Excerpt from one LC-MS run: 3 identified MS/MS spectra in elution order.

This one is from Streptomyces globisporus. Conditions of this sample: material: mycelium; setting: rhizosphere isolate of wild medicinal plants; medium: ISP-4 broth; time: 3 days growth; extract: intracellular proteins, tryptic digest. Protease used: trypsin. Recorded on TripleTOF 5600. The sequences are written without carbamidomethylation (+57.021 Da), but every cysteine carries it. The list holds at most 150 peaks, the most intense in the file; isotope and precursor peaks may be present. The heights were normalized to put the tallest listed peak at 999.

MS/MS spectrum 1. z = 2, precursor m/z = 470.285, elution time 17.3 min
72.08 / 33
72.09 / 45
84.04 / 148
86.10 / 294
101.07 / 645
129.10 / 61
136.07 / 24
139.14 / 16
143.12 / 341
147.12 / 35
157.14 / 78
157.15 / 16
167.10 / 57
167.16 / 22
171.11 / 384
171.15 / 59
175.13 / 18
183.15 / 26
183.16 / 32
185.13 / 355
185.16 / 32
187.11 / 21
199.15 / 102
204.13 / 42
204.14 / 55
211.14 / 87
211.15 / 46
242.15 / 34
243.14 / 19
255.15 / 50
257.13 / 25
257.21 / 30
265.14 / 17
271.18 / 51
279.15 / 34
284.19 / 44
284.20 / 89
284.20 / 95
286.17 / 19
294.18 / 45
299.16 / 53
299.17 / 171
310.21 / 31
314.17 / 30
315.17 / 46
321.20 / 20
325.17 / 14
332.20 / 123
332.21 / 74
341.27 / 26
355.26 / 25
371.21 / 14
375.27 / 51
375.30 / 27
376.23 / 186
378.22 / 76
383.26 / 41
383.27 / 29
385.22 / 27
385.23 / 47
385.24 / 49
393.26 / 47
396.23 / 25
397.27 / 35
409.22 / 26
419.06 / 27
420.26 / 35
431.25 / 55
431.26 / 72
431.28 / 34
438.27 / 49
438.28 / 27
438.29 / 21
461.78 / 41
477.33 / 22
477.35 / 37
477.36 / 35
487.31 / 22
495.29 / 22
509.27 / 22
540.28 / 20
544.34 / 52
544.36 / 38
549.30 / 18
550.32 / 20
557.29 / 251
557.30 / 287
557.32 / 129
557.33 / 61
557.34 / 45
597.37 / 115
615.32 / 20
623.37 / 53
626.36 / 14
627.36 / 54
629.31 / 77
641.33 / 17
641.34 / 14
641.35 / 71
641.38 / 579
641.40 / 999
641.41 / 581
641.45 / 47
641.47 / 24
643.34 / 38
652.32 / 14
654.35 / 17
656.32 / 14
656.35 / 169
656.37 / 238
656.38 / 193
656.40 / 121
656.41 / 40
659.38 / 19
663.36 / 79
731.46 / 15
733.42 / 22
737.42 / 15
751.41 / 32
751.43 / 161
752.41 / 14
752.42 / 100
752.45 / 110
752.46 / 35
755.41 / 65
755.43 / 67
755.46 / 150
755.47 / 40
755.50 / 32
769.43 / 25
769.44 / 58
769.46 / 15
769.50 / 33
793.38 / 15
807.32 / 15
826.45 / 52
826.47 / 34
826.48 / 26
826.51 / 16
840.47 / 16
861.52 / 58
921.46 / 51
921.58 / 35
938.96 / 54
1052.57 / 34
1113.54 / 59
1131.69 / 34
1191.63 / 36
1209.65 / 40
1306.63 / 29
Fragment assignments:
  204.13 y2
  332.20 y3
  431.26 y4
  544.34 y5
  641.40 y6
  321.20 y6^2+
  769.44 y7
  385.23 y7^2+
  171.11 b2
  299.17 b3
  129.10 y1-18
  187.11 y2-17
  752.42 y7-17
  495.29 int(PLVQG)
  72.08 V immonium
  84.04 Q-17 immonium
  86.10 L/I immonium
Assignment: GLQPLVQGK
Match confidence: 99%
Modifications: none; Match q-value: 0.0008; Observed mass: 938.555 Da

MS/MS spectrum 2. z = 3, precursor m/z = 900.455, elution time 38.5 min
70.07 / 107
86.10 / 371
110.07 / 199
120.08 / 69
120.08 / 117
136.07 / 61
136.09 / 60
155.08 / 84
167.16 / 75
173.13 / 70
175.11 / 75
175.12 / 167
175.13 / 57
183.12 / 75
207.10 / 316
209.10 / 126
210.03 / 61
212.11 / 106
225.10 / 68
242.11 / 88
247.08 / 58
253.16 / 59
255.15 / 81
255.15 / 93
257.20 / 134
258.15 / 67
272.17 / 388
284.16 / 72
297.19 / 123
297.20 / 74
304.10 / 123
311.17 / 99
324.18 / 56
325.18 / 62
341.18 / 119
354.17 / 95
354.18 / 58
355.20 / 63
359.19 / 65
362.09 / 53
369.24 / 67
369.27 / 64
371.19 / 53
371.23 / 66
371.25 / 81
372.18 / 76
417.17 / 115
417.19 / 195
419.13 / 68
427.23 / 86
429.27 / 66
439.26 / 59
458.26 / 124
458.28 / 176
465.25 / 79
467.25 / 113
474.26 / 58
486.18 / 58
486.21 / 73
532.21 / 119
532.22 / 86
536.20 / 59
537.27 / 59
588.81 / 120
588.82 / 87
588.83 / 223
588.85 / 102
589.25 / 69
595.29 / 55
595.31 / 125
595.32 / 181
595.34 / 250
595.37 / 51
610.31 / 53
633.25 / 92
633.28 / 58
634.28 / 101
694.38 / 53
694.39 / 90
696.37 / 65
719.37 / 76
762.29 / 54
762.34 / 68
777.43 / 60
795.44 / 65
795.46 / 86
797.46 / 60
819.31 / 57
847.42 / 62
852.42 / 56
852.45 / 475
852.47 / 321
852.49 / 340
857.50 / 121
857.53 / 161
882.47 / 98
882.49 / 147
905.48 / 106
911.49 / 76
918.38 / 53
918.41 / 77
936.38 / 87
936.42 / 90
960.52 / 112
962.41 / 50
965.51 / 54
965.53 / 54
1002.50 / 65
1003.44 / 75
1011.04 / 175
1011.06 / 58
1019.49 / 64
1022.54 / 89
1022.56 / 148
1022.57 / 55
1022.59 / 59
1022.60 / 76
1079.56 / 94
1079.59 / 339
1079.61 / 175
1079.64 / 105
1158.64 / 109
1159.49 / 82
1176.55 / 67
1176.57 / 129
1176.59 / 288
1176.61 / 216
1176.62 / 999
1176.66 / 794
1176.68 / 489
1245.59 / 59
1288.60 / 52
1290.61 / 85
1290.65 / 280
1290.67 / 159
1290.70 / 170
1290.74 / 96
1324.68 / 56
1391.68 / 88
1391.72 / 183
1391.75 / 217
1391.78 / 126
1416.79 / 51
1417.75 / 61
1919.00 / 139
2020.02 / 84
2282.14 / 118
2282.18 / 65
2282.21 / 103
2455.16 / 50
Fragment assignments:
  175.12 y1
  272.17 y2
  371.25 y3
  458.28 y4
  595.32 y5
  694.39 y6
  795.46 y7
  852.47 y8
  1022.56 y10
  1079.59 y11
  1176.66 y12
  588.83 y12^2+
  1290.70 y13
  1391.75 y14
  696.37 y14^2+
  882.47 y18^2+
  960.52 y20^2+
  1011.04 y21^2+
  417.17 b4
  532.21 b5
  936.42 b9
  255.15 y2-17
  777.43 y7-18
  1158.64 y12-18
  918.41 b9-18
  1290.61 b13-18
  1391.68 b14-18
  258.15 int(TGV)
  284.16 int(SVP)
  304.10 int(GMD)
  359.19 int(TGVT)
  371.23 int(IGTV)
  419.13 int(GMDD)
  70.07 P immonium
  86.10 L/I immonium
  110.07 H immonium
  120.08 F immonium
Assignment: LGMDDFTGVTASLTNPGGIGTVHSVPR
Match confidence: 99%
Modifications: none; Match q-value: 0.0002; Observed mass: 2698.343 Da

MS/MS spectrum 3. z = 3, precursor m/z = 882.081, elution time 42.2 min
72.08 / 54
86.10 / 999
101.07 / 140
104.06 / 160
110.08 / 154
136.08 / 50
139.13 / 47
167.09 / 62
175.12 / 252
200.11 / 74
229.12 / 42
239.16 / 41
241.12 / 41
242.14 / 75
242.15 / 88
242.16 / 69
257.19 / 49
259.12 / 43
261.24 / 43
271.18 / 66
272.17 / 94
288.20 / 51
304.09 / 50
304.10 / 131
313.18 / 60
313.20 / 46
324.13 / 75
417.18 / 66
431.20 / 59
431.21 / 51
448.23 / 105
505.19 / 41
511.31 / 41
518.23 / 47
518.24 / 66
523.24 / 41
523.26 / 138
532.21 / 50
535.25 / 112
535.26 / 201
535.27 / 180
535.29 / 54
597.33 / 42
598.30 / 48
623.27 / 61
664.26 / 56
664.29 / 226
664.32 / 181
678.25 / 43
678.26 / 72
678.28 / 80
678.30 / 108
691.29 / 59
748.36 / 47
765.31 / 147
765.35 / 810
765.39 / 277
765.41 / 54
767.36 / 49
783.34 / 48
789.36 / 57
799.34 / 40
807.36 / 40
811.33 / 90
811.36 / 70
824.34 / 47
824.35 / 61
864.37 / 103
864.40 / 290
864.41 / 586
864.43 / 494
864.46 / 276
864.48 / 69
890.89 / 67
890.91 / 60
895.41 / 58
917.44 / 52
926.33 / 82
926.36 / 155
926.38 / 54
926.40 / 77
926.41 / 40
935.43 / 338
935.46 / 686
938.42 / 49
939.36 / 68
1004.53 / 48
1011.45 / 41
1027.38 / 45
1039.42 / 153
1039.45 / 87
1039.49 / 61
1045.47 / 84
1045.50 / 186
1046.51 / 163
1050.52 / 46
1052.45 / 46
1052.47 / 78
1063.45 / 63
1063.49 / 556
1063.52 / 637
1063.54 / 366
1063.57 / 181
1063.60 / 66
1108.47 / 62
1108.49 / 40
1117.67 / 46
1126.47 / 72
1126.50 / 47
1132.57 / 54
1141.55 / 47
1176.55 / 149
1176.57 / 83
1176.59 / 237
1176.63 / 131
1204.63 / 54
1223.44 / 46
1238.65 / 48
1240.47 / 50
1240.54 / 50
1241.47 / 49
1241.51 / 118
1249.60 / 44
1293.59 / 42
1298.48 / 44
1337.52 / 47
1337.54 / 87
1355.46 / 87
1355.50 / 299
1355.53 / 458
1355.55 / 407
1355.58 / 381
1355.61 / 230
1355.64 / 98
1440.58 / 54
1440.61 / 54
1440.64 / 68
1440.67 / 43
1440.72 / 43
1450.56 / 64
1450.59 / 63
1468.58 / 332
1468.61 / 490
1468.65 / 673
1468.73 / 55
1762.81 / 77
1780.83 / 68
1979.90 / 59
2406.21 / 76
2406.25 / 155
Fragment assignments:
  175.12 y1
  288.20 y2
  448.23 y3
  535.27 y4
  765.35 y6
  864.43 y7
  935.46 y8
  1063.52 y9
  1176.59 y10
  917.44 y17^2+
  304.09 b3
  417.18 b4
  532.21 b5
  811.33 b8
  926.36 b9
  1039.45 b10
  1126.47 b11
  1241.51 b12
  1355.55 b14
  678.28 b14^2+
  1468.65 b15
  1780.83 b18
  890.91 b18^2+
  271.18 y2-17
  431.20 y3-17
  518.24 y4-17
  1045.50 y9-18
  523.26 y9-18^2+
  1108.47 b11-18
  1337.54 b14-18
  1762.81 b18-18
  1011.45 a10
  1440.64 a15
  242.15 int(IQ)
  72.08 V immonium
  86.10 L/I immonium
  101.07 Q immonium
  104.06 M immonium
  1046.51 y9-18 iso1
Assignment: DGMIDAAHDLSDGGLIQAVTESCLR
Match confidence: 99%
Modifications: only the fixed ones; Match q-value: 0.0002; Protein match: Phosphoribosylformylglycinamidine synthase subunit PurL (purL, A0ABM9GZF7); Observed mass: 2643.221 Da